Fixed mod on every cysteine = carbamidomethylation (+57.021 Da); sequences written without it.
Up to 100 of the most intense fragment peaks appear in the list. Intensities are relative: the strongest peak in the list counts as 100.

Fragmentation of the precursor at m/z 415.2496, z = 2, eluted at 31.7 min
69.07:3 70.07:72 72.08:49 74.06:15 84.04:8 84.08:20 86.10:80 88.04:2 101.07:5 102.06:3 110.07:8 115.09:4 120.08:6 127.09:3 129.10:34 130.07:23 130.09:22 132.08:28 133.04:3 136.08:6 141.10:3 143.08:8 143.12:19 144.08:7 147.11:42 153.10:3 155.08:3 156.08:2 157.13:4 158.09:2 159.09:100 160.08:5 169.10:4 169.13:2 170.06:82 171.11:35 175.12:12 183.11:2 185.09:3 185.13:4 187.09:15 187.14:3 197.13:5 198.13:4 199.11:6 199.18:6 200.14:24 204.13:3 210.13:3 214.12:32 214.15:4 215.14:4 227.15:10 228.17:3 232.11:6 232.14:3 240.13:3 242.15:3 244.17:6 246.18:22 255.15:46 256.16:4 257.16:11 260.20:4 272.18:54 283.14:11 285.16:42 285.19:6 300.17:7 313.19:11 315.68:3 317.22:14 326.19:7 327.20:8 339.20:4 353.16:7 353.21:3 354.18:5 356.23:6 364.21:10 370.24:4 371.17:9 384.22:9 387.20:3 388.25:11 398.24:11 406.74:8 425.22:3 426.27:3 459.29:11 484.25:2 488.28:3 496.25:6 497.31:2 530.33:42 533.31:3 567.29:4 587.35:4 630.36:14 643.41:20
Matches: {"WLAAAAVK": "firm"}
Formula: C40H64N10O9
Calculated mass: 828.4858 Da
Matched intensity: 47%
Bonds covered: 7 of 7
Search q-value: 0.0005
Protein match: Xaa-Pro aminopeptidase (PHATRDRAFT_11174, B7FVG8)
Location: 86-93
Measured neutral mass: 828.485 Da
Residues whose order the peaks leave open: none
Ion assignments: immonium V = 72.08, immonium K-NH3 = 84.08, immonium L/I = 86.10, y(1)-H2O = 129.10, y(1)-NH3 = 130.09, y(1) = 147.11, immonium W = 159.09, internal-AAA = 214.12, internal-AAV = 242.15, y(2) = 246.18, a(2) = 272.18, internal-AAAA = 285.16, b(2) = 300.17, internal-AAAV = 313.19, y(3) = 317.22, internal-LAAA = 327.20, y(4)-H2O = 370.24, y(4) = 388.25, prec-NH3++ = 406.74, y(5) = 459.29, y(6) = 530.33, y(7) = 643.41

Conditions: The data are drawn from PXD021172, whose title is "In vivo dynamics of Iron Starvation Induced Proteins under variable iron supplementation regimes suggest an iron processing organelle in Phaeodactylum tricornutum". organism=Phaeodactylum tricornutum. Recorded for this sample: material: cells. For digestion, trypsin was used. Acquired on Q Exactive Plus.